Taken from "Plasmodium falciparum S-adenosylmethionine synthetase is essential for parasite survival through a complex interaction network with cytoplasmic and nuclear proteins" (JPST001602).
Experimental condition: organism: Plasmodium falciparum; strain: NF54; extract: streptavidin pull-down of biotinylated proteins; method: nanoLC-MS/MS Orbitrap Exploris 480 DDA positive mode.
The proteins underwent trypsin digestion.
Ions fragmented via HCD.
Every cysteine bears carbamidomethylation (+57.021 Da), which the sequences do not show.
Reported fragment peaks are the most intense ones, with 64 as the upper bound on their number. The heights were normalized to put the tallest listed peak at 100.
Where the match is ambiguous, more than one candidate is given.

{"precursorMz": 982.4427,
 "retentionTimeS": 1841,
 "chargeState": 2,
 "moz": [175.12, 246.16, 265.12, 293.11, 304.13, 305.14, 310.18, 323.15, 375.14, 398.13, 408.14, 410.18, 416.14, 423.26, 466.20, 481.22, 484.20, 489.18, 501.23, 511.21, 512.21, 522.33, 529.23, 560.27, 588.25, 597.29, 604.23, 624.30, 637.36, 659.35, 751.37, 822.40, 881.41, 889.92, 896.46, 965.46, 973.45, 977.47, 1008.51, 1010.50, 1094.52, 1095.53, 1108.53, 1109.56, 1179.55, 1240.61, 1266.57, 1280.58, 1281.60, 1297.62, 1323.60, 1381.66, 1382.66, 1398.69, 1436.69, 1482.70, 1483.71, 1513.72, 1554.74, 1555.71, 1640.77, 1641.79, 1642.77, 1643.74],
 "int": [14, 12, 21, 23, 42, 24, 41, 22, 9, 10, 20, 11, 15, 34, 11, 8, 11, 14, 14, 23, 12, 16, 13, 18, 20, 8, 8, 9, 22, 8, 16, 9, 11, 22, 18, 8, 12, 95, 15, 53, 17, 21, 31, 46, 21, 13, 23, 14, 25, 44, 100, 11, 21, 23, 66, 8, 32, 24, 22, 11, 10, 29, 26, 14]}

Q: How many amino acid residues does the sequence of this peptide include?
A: Peptide length = 17 residues.

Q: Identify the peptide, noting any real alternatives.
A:
  GTYEDTGMVNCVDVIYK - 99%

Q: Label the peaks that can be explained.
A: 304.13 is b(3)-H2O; 310.18 is y(2); 375.14 is internal CVD; 408.14 is internal YED; 423.26 is y(3); 489.18 is internal NCVD; 522.33 is y(4); 637.36 is y(5); 896.46 is y(7); 973.45 is precursor-H2O++; 1010.50 is y(8); 1109.56 is y(9); 1240.61 is y(10); 1280.58 is y(11)-NH3; 1297.62 is y(11); 1381.66 is y(12)-NH3; 1398.69 is y(12); 1513.72 is y(13); 1642.77 is y(14)

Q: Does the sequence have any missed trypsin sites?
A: Zero.

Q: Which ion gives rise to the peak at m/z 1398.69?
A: For m/z 1398.69, the assignment is y(12): the last 12 residues (TGMVNCVDVIYK), charge 1+.

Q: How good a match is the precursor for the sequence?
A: With a calculated m/z of 982.4424, the error comes to +0.3 ppm.